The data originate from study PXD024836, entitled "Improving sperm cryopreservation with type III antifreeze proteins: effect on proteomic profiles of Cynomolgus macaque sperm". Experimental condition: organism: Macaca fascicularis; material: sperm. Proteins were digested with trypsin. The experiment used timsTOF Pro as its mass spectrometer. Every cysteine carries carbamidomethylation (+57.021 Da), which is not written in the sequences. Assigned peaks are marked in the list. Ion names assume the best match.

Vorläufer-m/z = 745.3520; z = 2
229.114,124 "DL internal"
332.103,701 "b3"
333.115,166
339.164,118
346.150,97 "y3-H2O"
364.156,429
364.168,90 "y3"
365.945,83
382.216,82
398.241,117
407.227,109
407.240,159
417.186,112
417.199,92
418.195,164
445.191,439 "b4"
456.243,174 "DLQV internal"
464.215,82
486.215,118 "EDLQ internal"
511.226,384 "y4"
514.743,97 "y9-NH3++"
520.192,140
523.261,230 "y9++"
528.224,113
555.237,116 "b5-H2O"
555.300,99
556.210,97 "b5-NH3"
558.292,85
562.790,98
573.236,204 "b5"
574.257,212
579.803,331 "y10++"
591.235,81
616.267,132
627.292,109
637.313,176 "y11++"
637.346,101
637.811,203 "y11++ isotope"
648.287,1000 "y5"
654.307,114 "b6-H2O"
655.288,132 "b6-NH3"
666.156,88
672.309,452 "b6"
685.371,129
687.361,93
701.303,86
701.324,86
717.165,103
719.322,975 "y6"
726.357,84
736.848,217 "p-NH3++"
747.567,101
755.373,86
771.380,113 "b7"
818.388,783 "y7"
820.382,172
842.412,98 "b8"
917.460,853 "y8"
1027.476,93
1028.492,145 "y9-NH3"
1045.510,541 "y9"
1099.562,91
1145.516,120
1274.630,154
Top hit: SEDLQVVAHFCGK
Chance of being right: 99%
Formula: C64H100N18O21S | Precursor error: -9.2 ppm | Intensity explained: 67% | Backbone bonds with an ion: 9 of 12 | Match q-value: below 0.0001 | Stretches of unproven order: S1-E2, C11-K13